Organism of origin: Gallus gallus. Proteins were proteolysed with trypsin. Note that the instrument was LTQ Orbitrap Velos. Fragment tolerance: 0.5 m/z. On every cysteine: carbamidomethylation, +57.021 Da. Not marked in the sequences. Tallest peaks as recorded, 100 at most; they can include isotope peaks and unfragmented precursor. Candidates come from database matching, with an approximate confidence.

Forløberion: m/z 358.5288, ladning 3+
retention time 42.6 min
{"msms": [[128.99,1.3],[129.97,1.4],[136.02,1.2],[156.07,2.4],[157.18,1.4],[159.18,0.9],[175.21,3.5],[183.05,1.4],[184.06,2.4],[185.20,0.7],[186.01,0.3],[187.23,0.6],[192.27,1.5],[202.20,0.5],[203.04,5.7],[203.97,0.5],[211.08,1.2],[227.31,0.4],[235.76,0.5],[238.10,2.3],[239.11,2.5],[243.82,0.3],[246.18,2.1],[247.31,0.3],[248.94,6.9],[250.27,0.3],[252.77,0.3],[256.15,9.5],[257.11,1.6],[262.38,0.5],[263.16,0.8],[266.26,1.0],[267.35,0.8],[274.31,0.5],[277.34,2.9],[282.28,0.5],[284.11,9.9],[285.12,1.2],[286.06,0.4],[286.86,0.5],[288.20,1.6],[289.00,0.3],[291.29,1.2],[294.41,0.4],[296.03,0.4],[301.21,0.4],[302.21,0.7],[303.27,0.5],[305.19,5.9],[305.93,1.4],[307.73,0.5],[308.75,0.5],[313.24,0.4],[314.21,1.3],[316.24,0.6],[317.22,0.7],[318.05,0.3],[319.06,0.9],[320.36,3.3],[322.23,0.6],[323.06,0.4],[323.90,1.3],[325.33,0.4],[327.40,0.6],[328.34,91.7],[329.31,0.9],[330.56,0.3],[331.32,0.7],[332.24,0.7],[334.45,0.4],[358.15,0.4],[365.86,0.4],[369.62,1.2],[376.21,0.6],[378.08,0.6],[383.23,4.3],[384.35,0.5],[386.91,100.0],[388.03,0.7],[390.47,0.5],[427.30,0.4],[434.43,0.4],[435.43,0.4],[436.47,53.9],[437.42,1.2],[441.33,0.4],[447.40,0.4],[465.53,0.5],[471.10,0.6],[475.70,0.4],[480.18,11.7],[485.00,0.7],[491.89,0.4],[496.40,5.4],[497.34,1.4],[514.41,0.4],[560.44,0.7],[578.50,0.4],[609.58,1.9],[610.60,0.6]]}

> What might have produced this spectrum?
1. DSVYILHAR - 0.99

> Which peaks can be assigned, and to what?
175.21 is y_1, 246.18 is y_2, 383.23 is y_3, 496.40 is y_4, 248.94 is y_4++, 305.19 is y_5++, 386.91 is y_6++, 436.47 is y_7++, 480.18 is y_8++, 203.04 is b_2, 284.11 is b_3-H2O, 384.35 is y_3 13C, 497.34 is y_4 13C

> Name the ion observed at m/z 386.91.
At m/z 386.91: y_6++, corresponding to the last 6 residues (YILHAR), charge 2+.

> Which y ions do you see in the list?
y1, y2, y3, y4, y5, y6, y7 and y8.